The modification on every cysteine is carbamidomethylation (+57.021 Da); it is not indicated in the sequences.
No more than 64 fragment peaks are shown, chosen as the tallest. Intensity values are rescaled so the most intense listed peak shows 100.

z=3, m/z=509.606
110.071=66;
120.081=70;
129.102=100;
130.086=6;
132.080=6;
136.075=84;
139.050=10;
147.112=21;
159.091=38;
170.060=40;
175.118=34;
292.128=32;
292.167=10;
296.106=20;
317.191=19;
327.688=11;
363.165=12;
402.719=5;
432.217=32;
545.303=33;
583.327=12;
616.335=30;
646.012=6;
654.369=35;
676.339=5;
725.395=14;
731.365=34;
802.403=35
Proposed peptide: NRALQAAADALDAAR
How sure: very strong, 99%
Modified residues: none
Formula: C62H107N23O22
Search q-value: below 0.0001
Protein's organism: Pseudomonas putida
Fragment annotation:
y1 175.12
b5 2+ 292.17
y3 317.19
b6 2+ 327.69
y4 432.22
y5 545.30
b5 583.33
y6 616.34
b6 654.37
b7 725.40
y7 731.37
y8 802.40

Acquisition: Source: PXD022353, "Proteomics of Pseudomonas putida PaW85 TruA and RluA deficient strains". Taxon: Pseudomonas putida KT2440. Sample conditions: strain: PaW85 (KT2440 isogenic); material: whole cells; genotype: rluA deletion; medium: M9 glucose + casamino acids; time: mid-log phase. The enzyme used for digestion was trypsin. For these measurements the instrument was LTQ Orbitrap XL.